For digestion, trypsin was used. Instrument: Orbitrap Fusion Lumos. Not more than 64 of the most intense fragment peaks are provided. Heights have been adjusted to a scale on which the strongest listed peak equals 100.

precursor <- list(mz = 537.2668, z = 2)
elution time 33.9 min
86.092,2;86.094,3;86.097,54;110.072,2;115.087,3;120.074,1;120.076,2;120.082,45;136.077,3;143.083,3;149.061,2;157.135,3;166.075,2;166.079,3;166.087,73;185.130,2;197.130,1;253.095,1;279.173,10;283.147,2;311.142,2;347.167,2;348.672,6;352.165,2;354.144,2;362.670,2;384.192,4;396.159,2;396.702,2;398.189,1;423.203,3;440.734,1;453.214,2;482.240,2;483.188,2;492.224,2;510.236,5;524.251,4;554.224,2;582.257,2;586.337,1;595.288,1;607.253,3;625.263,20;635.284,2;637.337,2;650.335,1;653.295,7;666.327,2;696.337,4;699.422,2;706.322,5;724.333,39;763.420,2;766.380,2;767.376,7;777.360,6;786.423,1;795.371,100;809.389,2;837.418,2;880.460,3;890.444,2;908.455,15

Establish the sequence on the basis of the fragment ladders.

The precursor sits at m/z 537.2668 with charge 2+, so the neutral mass is 1072.519 Da.

With a proton (1.007) as the starting point, the b ladder from the N-terminus reads:
b2 143.083: +142.076 = perhaps A + A
b 510.236: +367.153 = a gap that this step does not resolve
b 625.263: +115.027 = D
b 724.333: +99.070 = V
b 795.371: +71.038 = A
b 908.455: +113.084 = L/I
Gap between the last b ion and the whole peptide (MH+, less water): 147.06 = F

Together the steps give <gap 142.076><gap 367.153>DVALF, with each open stretch written as its mass. Leu and Ile weigh the same, so both are written L.

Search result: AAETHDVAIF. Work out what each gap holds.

The gap of 142.076 is AA, calculated 142.074.
The gap of 367.153 is ETH, calculated 367.149.
The whole peptide comes to 1072.519 Da, against 1072.519 measured.

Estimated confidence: 99%
Ion assignments: 166.087 y1; 279.173 y2; 143.083 b2; 510.236 b5; 625.263 b6; 724.333 b7; 362.670 b7^2+; 795.371 b8; 398.189 b8^2+; 908.455 b9; 492.224 b5-18; 607.253 b6-18; 706.322 b7-18; 777.360 b8-18; 890.444 b9-18; 115.087 a2; 482.240 a5; 696.337 a7; 767.376 a8; 880.460 a9; 157.135 int(AI-28); 185.130 int(AI); 253.095 int(HD); 352.165 int(HDV); 354.144 int(THD); 423.203 int(HDVA); 453.214 int(THDV); 483.188 int(ETHD); 86.097 L/I immonium; 110.072 H immonium; 120.082 F immonium